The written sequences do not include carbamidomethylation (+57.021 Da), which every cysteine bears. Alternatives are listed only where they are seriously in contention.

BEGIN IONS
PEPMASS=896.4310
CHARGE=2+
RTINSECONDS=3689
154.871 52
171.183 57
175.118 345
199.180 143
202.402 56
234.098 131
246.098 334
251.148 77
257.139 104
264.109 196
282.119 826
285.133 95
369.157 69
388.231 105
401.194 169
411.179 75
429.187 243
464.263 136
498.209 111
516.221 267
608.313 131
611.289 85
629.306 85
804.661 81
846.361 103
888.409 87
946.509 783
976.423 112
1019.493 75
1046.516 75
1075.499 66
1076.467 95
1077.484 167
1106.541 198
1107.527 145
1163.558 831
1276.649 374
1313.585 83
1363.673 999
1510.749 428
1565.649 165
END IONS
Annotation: y13 at 1363.673, y11 at 1163.558, b3 at 282.119, y9 at 946.509, y14 at 1510.749, y12 at 1276.649, y1 at 175.118, b5 at 516.221, b4 at 429.187, y10 at 1106.541, b3-H2O at 264.109, a4 at 401.194, y6 at 608.313, b5-H2O at 498.209, y4 at 388.231, int. HF-CO at 257.139, b8 at 846.361, int. HF at 285.133, b6-H2O at 611.289, b6 at 629.306, b4-H2O at 411.179
Assignment: GSHFSLGCPQLGYAAAR - high, 99%
Modifications: only the fixed ones | Theoretical neutral mass: 1790.8522 Da | Precursor error: -2.7 ppm | Share of listed intensity explained: 75% | Bonds covered: 9 of 16 | Source protein: Sphingosine kinase 2 (SPHK2, Q9NRA0) | Location: 590-606 | Precursor neutral mass: 1790.847 Da | Residues whose order the peaks leave open: G1-H3, P9-L11, G12-Y13

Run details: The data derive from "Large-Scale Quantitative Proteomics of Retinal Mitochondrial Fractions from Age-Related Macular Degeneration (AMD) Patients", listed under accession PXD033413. Organism: Homo sapiens. Recorded for this sample: material: retinal pigment epithelium, organelle-enriched fraction; clinical group: no AMD (Minnesota Grading System stage 1). Proteins were proteolysed with trypsin. Instrument of acquisition: Orbitrap Fusion Lumos.